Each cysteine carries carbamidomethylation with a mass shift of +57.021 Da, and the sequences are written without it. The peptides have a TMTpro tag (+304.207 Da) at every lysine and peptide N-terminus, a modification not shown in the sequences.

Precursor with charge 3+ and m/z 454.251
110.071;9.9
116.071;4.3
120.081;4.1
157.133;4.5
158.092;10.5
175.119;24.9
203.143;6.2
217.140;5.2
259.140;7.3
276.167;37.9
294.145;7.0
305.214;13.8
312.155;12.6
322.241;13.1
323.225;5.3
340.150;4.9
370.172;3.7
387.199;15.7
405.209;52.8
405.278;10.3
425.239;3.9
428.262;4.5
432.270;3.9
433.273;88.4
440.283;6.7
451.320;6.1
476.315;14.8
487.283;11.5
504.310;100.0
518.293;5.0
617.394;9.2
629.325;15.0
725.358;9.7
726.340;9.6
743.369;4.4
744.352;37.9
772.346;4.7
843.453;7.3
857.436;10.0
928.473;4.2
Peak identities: 158.092 y1-NH3 | 175.119 y1 | 259.140 y2-NH3 | 276.167 y2 | 305.214 intact tag | 340.150 int LN[-17.0265]E | 387.199 y3-H2O | 405.209 y3 | 405.278 a1 | 433.273 b1 | 476.315 a2 | 487.283 b2-NH3 | 504.310 b2 | 518.293 y4 | 617.394 b3 | 629.325 y5-H2O | 726.340 y6-H2O | 744.352 y6 | 843.453 b5 | 857.436 y7 | 928.473 y8
Ranked matches:
* QALN[-17.0265]EIETR (confidence 75%)

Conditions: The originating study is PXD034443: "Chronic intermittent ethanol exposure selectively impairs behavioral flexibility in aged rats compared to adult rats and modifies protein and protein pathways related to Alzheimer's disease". The material is from Rattus norvegicus. Young adult (8 weeks) and aged (70 weeks) rats received ethanol or water by gavage every other day ten times, then were tested for spatial memory and behavioral flexibility. Hippocampal proteomes and phosphoproteomes were compared between ethanol- and water-treated rats within each age group using TMTpro multiplexing, with one plex per age group fractionated into many runs. Enzymatic digestion was performed using trypsin. MS instrument: Q Exactive HF.